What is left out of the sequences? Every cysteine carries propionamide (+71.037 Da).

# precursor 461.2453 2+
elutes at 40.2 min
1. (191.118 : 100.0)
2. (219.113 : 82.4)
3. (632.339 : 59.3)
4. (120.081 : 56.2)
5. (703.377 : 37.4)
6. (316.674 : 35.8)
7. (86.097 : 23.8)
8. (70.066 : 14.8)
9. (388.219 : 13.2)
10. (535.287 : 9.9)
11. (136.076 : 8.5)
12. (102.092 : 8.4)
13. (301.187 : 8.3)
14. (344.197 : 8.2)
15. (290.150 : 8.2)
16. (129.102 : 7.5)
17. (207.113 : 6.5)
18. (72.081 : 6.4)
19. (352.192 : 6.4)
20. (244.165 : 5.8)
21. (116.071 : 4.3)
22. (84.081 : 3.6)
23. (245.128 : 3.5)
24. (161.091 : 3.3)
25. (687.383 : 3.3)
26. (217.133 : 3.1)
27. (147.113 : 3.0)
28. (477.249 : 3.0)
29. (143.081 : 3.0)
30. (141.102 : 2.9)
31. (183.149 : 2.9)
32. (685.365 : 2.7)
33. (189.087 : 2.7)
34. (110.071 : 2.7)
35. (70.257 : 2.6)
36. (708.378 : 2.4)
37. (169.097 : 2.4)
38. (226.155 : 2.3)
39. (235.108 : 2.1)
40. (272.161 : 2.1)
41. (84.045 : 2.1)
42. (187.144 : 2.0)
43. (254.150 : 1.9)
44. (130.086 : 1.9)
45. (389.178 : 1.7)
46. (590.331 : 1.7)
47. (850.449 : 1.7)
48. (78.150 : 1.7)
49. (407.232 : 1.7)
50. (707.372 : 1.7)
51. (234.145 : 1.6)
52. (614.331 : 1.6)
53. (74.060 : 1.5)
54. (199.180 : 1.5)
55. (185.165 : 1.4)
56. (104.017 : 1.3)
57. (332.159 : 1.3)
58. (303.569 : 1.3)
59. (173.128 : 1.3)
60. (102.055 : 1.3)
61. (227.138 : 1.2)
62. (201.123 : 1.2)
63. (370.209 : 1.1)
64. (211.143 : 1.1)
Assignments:
147.113  y1 +K
244.165  y2 +P
301.187  y3 +G
388.219  y4 +S
535.287  y5 +F
632.339  y6 +P
316.674  y6++
703.377  y7 +A
352.192  y7++
850.449  y8 +F
219.113  b2 +AF
290.150  b3 +A
129.102  y1-H2O
130.086  y1-NH3
226.155  y2-H2O
227.138  y2-NH3
370.209  y4-H2O
614.331  y6-H2O
685.365  y7-H2O
191.118  a2
141.102  internal-AP-CO
169.097  internal-AP
207.113  internal-FS-CO
217.133  internal-PF-CO
235.108  internal-FS
245.128  internal-PF
332.159  internal-PFS
389.178  internal-PFSG
70.066  Imm-P
84.081  Imm-K-NH3
120.081  Imm-F
Candidate peptides:
1. AFAPFSGPK [near certain]
Modified residues: none
Molecular formula: C45H64N10O11
Bond coverage: 8 of 8
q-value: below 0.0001
Protein: Xaa-Pro dipeptidase (PEPD, A0AAA9U062)
Organism: Bos taurus
Neutral mass: 920.476 Da

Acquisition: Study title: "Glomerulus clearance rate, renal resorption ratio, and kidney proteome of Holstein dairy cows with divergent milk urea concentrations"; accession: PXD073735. The sample comes from Bos taurus. Conditions of this sample: strain: German Holstein; material: kidney cortex and medulla; medium: total mixed ration, 15% crude protein. Proteins were proteolysed with trypsin. Instrument of acquisition: Q Exactive HF.